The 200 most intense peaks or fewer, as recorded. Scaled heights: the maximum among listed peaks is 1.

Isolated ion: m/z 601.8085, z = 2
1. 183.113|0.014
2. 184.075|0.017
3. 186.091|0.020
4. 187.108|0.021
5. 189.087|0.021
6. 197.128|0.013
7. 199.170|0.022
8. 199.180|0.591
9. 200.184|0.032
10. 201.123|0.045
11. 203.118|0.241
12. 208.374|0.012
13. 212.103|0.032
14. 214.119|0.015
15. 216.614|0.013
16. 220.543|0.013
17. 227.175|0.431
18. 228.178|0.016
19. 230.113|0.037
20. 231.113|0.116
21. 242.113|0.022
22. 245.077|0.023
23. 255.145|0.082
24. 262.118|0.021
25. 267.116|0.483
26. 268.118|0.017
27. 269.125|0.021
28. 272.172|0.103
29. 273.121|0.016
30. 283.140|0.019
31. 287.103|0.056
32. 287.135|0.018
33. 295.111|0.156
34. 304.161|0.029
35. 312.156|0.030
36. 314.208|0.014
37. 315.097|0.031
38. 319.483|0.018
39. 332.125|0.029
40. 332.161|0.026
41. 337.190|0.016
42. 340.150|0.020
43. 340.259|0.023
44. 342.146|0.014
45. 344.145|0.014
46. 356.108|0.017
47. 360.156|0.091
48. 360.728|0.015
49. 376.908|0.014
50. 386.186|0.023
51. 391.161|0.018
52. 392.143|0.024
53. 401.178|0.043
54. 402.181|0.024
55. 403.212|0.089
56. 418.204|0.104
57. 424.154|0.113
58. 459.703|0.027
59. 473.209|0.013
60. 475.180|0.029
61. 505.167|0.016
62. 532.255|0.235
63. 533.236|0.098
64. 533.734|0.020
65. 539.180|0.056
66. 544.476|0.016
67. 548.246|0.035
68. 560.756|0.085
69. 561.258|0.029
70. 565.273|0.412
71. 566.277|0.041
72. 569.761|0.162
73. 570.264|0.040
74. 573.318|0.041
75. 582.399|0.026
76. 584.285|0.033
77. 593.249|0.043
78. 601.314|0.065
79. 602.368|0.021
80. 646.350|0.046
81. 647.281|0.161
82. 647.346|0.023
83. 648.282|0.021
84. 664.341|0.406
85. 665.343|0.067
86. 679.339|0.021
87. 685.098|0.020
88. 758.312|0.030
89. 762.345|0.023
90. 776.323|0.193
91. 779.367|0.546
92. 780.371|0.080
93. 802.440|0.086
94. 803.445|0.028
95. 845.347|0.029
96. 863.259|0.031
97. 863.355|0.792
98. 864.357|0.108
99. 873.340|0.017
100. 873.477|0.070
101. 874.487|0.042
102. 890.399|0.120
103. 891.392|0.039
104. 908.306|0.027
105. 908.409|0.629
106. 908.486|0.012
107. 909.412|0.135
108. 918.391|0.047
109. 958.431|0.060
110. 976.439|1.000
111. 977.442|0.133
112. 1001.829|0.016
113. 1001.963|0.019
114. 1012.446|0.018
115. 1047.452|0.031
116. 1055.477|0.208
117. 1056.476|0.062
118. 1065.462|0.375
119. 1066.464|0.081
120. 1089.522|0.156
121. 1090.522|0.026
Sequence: ILLSEDEMPR (prob. 0.99)
Mods: none; Calculated mass: 1201.6013 Da; Precursor error: +1.0 ppm; Bonds covered: 8 of 9; Organism: Chlorobaculum tepidum; Observed mass: 1201.602 Da; Order taken from the database: P9-R10
Labelled peaks: y2 (272.17); y3 (403.21); y4 (532.26); y5 (647.28); y6 (776.32); y7 (863.36); y8 (976.44); y9 (1089.52); b2 (227.18); b3 (340.26); y2-17 (255.15); y3-17 (386.19); y6-18 (758.31); y7-18 (845.35); y8-18 (958.43); a2 (199.18); int LLS (314.21); a2 iso1 (200.18); b2 iso1 (228.18); y5 iso1 (648.28); y7 iso1 (864.36); y8 iso1 (977.44); y9 iso1 (1090.52)
Probable co-eluting peptide: M(ox)FEDVFNER (2+, m/z 601.76): b2 (295.11); y2 (304.16); y3 (418.20); b3 (424.15); b4 (539.18); y4 (565.27); y5 (664.34); y6 (779.37); y7 (908.41); y8 (1055.48)

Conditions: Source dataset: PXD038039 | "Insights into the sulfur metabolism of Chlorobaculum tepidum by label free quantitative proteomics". The sample material stems from Chlorobaculum tepidum TLS. Sample details: material: whole cell lysate; time: 20 hours post incubation. Protease: trypsin. Precursors were fragmented using HCD.